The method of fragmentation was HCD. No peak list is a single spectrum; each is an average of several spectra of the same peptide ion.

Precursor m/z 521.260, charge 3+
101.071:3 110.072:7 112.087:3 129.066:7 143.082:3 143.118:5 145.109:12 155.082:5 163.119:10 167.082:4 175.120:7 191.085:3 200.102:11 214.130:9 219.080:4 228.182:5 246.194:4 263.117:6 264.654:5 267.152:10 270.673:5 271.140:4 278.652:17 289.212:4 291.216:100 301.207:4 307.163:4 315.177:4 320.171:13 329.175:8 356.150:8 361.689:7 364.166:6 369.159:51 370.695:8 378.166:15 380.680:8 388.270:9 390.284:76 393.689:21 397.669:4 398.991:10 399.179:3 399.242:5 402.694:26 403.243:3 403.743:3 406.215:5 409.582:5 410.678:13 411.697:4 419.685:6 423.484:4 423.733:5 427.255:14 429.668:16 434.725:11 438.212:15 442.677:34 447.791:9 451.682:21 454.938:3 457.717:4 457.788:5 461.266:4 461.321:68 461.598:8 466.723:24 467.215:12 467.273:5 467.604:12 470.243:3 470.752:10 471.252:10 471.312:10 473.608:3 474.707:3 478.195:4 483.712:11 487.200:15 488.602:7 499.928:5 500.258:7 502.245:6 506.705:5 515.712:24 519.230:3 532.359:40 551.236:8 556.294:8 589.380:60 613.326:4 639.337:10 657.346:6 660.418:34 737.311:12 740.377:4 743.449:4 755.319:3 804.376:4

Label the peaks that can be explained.
101.071 [internal-AG-CO], 112.087 [imm. R-NH3], 129.066 [internal-AG], 143.082 [internal-AA], 145.109 [cleaved tag], 191.085 [internal-M(ox)A-CO], 200.102 [internal-AGA], 214.130 [b3-H3PO4²⁺], 219.080 [internal-M(ox)A], 263.117 [b3²⁺], 271.140 [internal-AGAA], 278.652 [b4-H3PO4²⁺], 291.216 [y1], 301.207 [b1], 329.175 [b5-H3PO4²⁺], 369.159 [b5-H2O²⁺], 378.166 [b5²⁺], 390.284 [y2], 402.694 [b6-H3PO4²⁺], 427.255 [b3-H3PO4], 438.212 [b7-H3PO4²⁺], 442.677 [b6-H2O²⁺], 451.682 [b6²⁺], 461.321 [y3], 466.723 [b8-H3PO4²⁺], 478.195 [b7-H2O²⁺], 487.200 [b7²⁺], 488.602 [precursor-H3PO4³⁺], 499.928 [precursor-CH4SO³⁺], 500.258 [precursor-CH4SO³⁺ M+1], 502.245 [b9-H3PO4²⁺], 506.705 [b8-H2O²⁺], 515.712 [b8²⁺], 532.359 [y4], 551.236 [b9²⁺], 556.294 [b4-H3PO4], 589.380 [y5], 657.346 [b5-H3PO4], 660.418 [y6], 737.311 [b5-H2O], 743.449 [y7-CH4SO], 755.319 [b5], 804.376 [b6-H3PO4]

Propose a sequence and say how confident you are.
(itraq4)-RGS(ph)ETM(ox)AGAAVK(itraq4)
ID confidence: confident, 99%
Close rivals: -

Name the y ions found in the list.
y1, y2, y3, y4, y5 and y6.

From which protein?
NAD(P)H-hydrate epimerase (Naxe, Q8K4Z3), residues 41 to 52.

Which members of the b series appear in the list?
b1, b3, b5, b6, b7, b8 and b9.

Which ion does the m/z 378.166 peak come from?
The peak at m/z 378.166 is assigned to b5²⁺, which represents the first 5 residues (RGSET), charge 2+.